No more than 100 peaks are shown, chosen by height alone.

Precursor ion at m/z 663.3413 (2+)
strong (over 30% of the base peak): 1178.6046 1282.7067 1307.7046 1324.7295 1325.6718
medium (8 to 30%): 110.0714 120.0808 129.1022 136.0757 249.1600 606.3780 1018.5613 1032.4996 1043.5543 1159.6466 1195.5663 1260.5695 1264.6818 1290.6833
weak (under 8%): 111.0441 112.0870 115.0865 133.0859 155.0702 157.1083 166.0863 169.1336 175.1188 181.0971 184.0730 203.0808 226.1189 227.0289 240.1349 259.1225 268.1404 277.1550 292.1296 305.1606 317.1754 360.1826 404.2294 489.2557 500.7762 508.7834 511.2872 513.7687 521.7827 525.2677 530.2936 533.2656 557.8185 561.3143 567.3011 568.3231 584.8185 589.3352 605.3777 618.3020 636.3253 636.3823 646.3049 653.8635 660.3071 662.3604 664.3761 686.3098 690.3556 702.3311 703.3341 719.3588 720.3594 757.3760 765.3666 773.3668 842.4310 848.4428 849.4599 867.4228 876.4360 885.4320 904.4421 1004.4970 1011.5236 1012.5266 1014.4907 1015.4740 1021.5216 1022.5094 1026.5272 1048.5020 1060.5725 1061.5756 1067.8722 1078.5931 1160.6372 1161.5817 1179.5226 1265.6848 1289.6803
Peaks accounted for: y1 +F 166.0863, y4 +WQR 636.3253, y5 +E 765.3666, y7 2+ +QR 525.2677, b2 +IY 277.1550, b4 +QR 561.3143, b5 +E 690.3556, b6 +W 876.4360, b7 +Q 1004.4970, y2-NH3 305.1606, y6-NH3 904.4421, y7-NH3 1032.4996, y8-NH3 1195.5663, a2 249.1600, a5 662.3604, a6 848.4428, precursor 1325.6718, Imm-R-NH3 112.0870, Imm-F 120.0808, Imm-Y 136.0757
Best candidate: IYQREWQRF
Certainty: secure, 99%
Mods: none; Molecular formula: C62H88N18O15; Error: +0.3 ppm; Protein match: Actin-related protein 8 (ACTR8, Q9H981); Order not fixed by the main ion series: I1-Y2, Q3-R4

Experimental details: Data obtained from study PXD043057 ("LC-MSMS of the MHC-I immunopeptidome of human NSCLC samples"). Biological source: Homo sapiens. Conditions of this sample: material: lung tumor tissue; clinical group: non-small cell lung carcinoma; extract: MHC class I immunoprecipitation (W6/32), eluted peptides. Keep in mind that nobody digested this sample with a protease before measuring it. These spectra were measured on orbitrap.